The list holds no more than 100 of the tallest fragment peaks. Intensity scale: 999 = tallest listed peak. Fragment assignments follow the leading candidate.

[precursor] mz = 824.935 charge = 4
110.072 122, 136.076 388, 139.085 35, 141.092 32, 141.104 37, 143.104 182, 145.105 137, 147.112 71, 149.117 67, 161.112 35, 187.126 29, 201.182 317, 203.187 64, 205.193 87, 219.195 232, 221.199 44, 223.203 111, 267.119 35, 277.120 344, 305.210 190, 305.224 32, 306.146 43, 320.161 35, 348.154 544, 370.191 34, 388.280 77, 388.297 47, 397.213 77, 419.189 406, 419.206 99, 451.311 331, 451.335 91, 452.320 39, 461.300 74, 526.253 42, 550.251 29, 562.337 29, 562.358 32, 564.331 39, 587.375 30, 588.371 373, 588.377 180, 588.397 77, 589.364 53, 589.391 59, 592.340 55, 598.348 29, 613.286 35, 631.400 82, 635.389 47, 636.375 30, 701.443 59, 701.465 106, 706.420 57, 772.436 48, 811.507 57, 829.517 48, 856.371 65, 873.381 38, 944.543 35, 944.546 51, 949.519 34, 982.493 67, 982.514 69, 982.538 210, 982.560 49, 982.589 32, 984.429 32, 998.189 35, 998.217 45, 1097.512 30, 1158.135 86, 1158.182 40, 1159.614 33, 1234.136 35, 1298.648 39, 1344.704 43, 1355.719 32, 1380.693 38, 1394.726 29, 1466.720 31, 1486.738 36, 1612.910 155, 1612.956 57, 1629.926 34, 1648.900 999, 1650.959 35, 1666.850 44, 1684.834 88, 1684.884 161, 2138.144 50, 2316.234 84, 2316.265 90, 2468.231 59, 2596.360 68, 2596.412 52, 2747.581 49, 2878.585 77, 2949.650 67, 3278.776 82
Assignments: imm(H) (110.072) | imm(Y) (136.076) | b2+ (277.120) | whole tag (305.210) | YAA internal (306.146) | a3+ (320.161) | b3+ (348.154) | PGLE internal (397.213) | b4+ (419.189) | y1+ (451.311) | y1+ M+1 (452.320) | PGLEE internal (526.253) | b5+ (550.251) | K(itraq8)PG internal (587.375) | y2+ (588.377) | PGLEES internal (613.286) | K(itraq8)PT internal (631.400) | AMK(itraq8) internal (635.389) | y3+ (701.465) | y13+++ (706.420) | y15+++ (772.436) | y4-H2O+ (811.507) | y4+ (829.517) | y5+ (944.546) | b20+++ (949.519) | b6+ (982.538) | y15++ (1158.135) | y7+ (1159.614) | b18++ (1298.648) | b9+ (1612.956) | parent++ (1648.900) | y12-H2O+ (1666.850) | y12+ (1684.884) | b14+ (2138.144) | b17+ (2468.231) | b18+ (2596.360) | y16+ (2747.581) | y17+ (2878.585) | y18+ (2949.650)
Suggested sequence: (ac)-AYAAMK(itraq8)PTK(itraq8)PGLEESQDQIHK(itraq8) - 0.99
PTMs: acetylation on the N-terminus, an iTRAQ 8-plex tag on K6, an iTRAQ 8-plex tag on K9 and an iTRAQ 8-plex tag on K21
Calculated monoisotopic mass: 3295.8003 Da
Bond coverage: 13 of 20
Measured neutral mass: 3295.711 Da

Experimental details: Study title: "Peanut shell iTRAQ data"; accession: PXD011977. The specimen is from Arachis hypogaea. Sample details: run type: fraction series; material: shell; extract: high-pH reversed-phase peptide fraction; itraq channels: mixed treatment conditions. The peptides come from proteins digested with trypsin. Which instrument? TripleTOF 5600.